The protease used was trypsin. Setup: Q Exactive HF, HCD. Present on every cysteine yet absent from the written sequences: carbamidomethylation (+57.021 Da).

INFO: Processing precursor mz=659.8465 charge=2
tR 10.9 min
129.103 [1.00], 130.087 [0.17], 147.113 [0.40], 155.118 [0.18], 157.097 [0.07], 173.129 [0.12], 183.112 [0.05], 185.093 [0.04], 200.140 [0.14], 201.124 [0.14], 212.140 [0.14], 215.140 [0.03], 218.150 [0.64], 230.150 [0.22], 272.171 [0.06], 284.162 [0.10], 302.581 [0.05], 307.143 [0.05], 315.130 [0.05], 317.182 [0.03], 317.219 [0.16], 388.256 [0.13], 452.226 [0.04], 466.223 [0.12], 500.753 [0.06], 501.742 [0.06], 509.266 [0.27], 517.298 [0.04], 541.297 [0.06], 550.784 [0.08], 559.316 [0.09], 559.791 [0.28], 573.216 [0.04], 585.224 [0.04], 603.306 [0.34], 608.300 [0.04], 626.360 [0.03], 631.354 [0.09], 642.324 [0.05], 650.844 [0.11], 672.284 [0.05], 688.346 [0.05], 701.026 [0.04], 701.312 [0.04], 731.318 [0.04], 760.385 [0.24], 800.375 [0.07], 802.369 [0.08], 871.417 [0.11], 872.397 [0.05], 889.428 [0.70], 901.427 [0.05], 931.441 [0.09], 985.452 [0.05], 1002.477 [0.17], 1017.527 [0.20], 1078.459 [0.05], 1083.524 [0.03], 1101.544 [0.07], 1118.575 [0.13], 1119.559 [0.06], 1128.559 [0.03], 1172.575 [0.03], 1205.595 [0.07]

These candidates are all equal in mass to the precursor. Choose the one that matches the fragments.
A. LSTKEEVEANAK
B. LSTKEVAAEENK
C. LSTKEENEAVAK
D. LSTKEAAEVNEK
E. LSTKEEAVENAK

Result: C, LSTKEENEAVAK. Matched fragment ions of the b and y series: 15 for A, 12 for B, 22 for C, 12 for D and 15 for E.

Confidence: very strong, 99%
Labelled peaks:
129.103 → y1-H2O
889.428 → y8
218.150 → y2
147.113 → y1
603.306 → y11^2
559.791 → y10^2
509.266 → y9^2
760.385 → y7
230.150 → int TK
1017.527 → y9
1002.477 → b9
130.087 → y1-NH3
317.219 → y3
212.140 → int TK-H2O
200.140 → y2-H2O
201.124 → b2
388.256 → y4
1118.575 → y10
466.223 → b8^2
173.129 → a2
871.417 → y8-H2O
650.844 → precursor-H2O^2
284.162 → b3-H2O
559.316 → b5
931.441 → b8
550.784 → y10-H2O^2
1101.544 → b10
1205.595 → y11
500.753 → y9-NH3^2
541.297 → b5-H2O
501.742 → b9^2
183.112 → b2-H2O
872.397 → y8-NH3
688.346 → b6
985.452 → b9-NH3
315.130 → int NEA
517.298 → y5
317.182 → int STK
1083.524 → b10-H2O
1172.575 → b11